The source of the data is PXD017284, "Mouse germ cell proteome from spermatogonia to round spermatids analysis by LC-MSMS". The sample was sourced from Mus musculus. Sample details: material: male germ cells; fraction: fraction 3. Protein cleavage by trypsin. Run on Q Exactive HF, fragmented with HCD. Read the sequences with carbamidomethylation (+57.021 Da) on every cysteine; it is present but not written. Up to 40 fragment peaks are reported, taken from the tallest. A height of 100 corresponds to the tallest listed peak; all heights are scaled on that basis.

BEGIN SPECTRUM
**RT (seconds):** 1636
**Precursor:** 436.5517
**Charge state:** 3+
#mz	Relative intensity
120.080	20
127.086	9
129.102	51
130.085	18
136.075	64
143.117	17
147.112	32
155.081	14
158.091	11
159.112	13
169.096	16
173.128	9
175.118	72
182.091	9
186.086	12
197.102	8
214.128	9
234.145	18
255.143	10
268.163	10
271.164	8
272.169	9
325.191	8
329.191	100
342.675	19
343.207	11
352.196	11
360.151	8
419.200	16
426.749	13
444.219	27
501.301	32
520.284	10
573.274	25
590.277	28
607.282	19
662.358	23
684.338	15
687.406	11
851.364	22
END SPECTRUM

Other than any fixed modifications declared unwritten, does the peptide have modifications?
Yes, the following: deamidation on N8.

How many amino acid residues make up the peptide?
Length: 11 residues.

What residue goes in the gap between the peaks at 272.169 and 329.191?
The two peaks differ by 57.022; this matches glycine (G), residue mass 57.021.

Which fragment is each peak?
| m/z | ion |
|---|---|
| 175.12 | y1 +R |
| 272.17 | y2 +P |
| 329.19 | y3 +G |
| 444.22 | y4 +N(deam) |
| 607.28 | y5 +Y |
| 590.28 | y10²⁺ |
| 158.09 | y1-NH3 |
| 255.14 | y2-NH3 |
| 851.36 | y7-H2O |
| 169.10 | b2-NH3 |
| 684.34 | b6-NH3 |
| 342.68 | b6-NH3²⁺ |
| 127.09 | int GP-CO |
| 155.08 | int GP |
| 214.13 | int GR |
| 360.15 | int PFD |
| 120.08 | imm F |
| 136.08 | imm Y |

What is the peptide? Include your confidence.
KGRPFDYN(deam)GPR
Match confidence: confident

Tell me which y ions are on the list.
y1, y2, y3, y4, y5 and y10.